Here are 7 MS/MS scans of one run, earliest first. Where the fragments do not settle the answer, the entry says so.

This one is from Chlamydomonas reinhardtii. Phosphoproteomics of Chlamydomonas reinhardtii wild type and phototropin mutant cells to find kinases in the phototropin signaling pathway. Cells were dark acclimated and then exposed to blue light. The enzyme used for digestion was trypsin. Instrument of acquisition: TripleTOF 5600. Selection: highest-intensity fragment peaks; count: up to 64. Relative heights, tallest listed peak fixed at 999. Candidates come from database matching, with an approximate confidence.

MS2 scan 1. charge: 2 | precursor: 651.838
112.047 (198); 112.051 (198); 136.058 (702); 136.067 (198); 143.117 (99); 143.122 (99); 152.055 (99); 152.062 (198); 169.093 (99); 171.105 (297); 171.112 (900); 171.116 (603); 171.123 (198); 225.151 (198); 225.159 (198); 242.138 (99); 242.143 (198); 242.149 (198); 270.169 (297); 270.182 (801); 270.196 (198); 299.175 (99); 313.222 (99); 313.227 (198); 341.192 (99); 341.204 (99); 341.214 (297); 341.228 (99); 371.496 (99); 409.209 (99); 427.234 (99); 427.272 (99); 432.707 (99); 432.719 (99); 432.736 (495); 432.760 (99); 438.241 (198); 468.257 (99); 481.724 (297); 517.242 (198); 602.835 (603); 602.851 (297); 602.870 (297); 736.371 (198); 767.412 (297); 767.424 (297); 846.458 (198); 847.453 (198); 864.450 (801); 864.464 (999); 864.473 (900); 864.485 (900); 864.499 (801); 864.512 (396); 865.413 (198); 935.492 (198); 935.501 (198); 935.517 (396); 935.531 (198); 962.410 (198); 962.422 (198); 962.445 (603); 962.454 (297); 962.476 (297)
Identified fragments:
mz,ion
143.12,a2
171.11,b2
242.15,internal-AVA
270.18,b3
313.22,a4
341.19,internal-PSR
341.21,b4
427.23,y5-H3PO4
432.74,y9-H3PO4(2+)
438.24,internal-PPSR
468.26,y10-H3PO4(2+)
481.72,y9(2+)
517.24,y10(2+)
767.41,y8-H3PO4
864.47,y9-H3PO4
935.50,y10-H3PO4
962.45,y9
Ranked matches:
* VAVAPPSRPGS(+79.97)GK, 55%
* VAVAPPS(+79.97)RPGSGK, 35%
The site of the modification is ambiguous.
Organism: Chlamydomonas reinhardtii | Neutral mass: 1301.661 Da

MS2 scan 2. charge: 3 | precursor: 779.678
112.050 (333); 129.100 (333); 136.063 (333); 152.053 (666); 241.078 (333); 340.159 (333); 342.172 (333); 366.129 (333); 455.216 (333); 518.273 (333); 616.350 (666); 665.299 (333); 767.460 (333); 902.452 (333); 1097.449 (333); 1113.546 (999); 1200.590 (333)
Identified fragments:
mz,ion
340.16,b4-H2O
342.17,y3-NH3
455.22,b5
616.35,y6
1113.55,y12
Ranked matches:
* QASAPVEESASS(+79.97)PGGNGDVASPSR, 35%
* QAS(+79.97)APVEESASSPGGNGDVASPSR, 10%
* QASAPVEES(+79.97)ASSPGGNGDVASPSR, 5%
The site of the modification is ambiguous.
Neutral mass: 2336.012 Da

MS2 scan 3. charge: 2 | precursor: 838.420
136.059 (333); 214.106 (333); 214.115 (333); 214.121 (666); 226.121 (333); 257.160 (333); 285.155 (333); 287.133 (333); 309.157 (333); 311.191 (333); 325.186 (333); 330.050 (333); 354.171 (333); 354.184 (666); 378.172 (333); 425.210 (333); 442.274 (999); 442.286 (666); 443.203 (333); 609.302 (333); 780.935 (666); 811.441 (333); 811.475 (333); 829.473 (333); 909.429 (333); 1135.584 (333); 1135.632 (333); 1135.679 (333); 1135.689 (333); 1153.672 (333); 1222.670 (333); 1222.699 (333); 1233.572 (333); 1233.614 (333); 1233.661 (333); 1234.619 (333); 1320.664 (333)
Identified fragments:
mz,ion
214.12,b3
285.16,b4
425.21,b6-H2O
442.27,y4
811.44,y8-H3PO4
909.43,y8
1135.63,y11-H3PO4
1222.67,y12-H3PO4
1233.61,y11
1234.62,y11 isotope
1320.66,y12
Ranked matches:
* AAAAASPQVTAQS(+79.97)PLGR, 80%
* AAAAASPQVT(+79.97)AQSPLGR, 5%
The site of the modification is ambiguous.
Organism: Chlamydomonas reinhardtii | Neutral mass: 1674.825 Da

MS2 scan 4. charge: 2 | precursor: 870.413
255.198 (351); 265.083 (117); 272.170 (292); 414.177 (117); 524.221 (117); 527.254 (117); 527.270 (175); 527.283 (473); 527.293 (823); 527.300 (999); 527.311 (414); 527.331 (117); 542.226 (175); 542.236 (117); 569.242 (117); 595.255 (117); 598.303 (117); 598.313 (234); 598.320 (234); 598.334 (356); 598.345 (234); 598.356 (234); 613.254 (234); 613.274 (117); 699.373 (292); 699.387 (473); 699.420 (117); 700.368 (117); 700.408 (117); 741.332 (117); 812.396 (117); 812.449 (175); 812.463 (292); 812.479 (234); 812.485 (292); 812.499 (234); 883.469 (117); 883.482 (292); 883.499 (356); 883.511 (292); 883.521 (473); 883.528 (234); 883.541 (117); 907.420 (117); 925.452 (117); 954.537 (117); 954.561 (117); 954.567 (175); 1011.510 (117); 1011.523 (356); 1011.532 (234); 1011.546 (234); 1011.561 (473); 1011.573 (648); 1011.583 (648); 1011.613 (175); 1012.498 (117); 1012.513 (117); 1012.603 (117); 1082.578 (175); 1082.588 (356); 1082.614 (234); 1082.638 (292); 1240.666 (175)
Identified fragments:
mz,ion
272.17,y2
527.29,y5
598.33,y6
699.37,y7
812.46,y8
883.50,y9
954.54,y10
1011.56,y11
1082.59,y12
1240.67,y14
Ranked matches:
* TSS(+79.97)SGGTAGAALTAPSAPR, 40%
* TS(+79.97)SSGGTAGAALTAPSAPR, 25%
* TSSS(+79.97)GGTAGAALTAPSAPR, 25%
* T(+79.97)SSSGGTAGAALTAPSAPR, 10%
The site of the modification is ambiguous.
Organism: Chlamydomonas reinhardtii | Neutral mass: 1738.811 Da

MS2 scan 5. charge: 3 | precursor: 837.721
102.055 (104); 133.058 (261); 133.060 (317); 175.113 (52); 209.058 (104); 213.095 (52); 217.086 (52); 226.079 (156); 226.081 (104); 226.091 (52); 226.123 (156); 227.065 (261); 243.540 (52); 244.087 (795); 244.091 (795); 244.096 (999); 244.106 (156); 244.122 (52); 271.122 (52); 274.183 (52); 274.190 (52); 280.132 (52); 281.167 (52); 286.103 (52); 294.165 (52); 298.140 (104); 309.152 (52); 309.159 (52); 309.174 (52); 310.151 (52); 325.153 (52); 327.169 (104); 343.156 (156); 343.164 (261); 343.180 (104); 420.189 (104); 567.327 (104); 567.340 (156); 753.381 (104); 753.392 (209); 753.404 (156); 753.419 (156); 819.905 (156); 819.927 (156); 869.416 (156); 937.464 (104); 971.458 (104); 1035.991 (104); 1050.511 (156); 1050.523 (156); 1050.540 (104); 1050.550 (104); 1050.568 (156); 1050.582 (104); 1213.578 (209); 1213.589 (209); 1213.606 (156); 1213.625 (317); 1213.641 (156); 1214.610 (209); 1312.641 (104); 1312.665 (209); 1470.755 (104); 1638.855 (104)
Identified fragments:
mz,ion
102.06,imm E
226.08,b2-H2O
227.07,b2-NH3
244.09,b2
244.10,internal-GEG
274.19,y2
280.13,internal-EPA-H2O
298.14,internal-EPA
325.15,b3-H2O
327.17,internal-PAGT
343.16,b3
567.34,y5
753.40,y7
819.91,y16-H3PO4(2+)
937.46,y9-H3PO4
971.46,y19-H3PO4(2+)
1035.99,y20-H3PO4(2+)
1050.54,y10-H3PO4
1213.59,y11-H3PO4
1312.67,y12-H3PO4
1470.76,y14-H3PO4
1638.86,y16-H3PO4
Ranked matches:
* DQVESSEPAGTVYLS(+79.97)DGEGHVVR, 99%
Organism: Chlamydomonas reinhardtii | Neutral mass: 2510.141 Da

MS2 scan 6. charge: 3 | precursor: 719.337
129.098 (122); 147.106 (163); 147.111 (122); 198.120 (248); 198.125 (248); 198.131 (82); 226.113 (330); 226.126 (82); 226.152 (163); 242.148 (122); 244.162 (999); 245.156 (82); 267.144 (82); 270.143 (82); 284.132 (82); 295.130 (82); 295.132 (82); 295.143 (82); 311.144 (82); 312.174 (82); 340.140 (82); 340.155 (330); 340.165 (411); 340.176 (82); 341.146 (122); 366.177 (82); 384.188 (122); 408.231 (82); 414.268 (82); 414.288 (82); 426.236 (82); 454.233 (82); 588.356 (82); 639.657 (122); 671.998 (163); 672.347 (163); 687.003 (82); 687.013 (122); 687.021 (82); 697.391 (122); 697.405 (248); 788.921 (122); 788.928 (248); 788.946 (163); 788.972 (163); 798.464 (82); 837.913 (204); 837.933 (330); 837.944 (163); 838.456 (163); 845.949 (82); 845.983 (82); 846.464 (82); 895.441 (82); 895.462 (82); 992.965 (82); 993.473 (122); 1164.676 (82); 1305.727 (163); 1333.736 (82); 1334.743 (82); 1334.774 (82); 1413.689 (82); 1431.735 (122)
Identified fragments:
mz,ion
147.11,y1
226.15,y2-H2O
244.16,y2
270.14,b3-H3PO4
341.15,internal-PADG
384.19,b4-H3PO4
414.27,y4
697.39,y7
788.92,y15-H3PO4(2+)
837.91,y15(2+)
845.95,y16-H3PO4(2+)
895.46,y9-H3PO4
Ranked matches:
* TS(+79.97)VNPLERVSDT(+79.97)PADGIPK, 45%
* T(+79.97)SVNPLERVSDT(+79.97)PADGIPK, 35%
* TS(+79.97)VNPLERVS(+79.97)DTPADGIPK, 5%
The site of the modification is ambiguous.
Organism: Chlamydomonas reinhardtii | Neutral mass: 2154.989 Da

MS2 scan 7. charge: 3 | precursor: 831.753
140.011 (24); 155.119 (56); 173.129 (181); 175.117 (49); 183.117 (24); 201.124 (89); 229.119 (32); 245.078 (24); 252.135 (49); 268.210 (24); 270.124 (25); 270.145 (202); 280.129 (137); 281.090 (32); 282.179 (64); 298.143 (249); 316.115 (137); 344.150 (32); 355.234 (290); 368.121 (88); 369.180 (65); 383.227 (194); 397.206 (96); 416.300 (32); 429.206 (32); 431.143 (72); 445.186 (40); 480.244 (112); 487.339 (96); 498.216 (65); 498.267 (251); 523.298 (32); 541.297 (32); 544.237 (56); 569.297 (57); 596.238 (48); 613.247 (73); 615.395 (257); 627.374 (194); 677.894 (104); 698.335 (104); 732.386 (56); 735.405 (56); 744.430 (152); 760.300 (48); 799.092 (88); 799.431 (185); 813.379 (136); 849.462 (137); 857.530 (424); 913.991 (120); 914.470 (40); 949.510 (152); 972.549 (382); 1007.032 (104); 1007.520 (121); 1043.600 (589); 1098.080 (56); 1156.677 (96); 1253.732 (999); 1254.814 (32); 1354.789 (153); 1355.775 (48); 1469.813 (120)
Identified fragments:
mz,ion
173.13,a2
175.12,y1
183.12,b2-H2O
201.12,b2
229.12,internal-LD
245.08,internal-ED
270.15,b3-H3PO4
281.09,internal-LS(+79.97)
316.12,internal-DAE
344.15,internal-DLD
368.12,b3
383.23,b4-H3PO4
416.30,y3
431.14,internal-DAED
487.34,y4
498.27,b5-H3PO4
569.30,b6-H3PO4
596.24,b5
615.40,y5
627.37,y11(2+)
677.89,y12(2+)
698.34,b7-H3PO4
735.41,y13(2+)
744.43,y6
799.09,precursor-H3PO4(3+)
799.43,precursor-H3PO4(3+) isotope
813.38,b8-H3PO4
849.46,y15(2+)
857.53,y7
913.99,y16(2+)
949.51,y17(2+)
972.55,y8
1007.03,y18(2+)
1043.60,y9
1098.08,y20-H3PO4(2+)
1156.68,y10
1253.73,y11
1354.79,y12
1469.81,y13
Ranked matches:
* SLS(+79.97)LDAEDLDTPIADLEQALKR, 95%
Organism: Chlamydomonas reinhardtii | Neutral mass: 2492.237 Da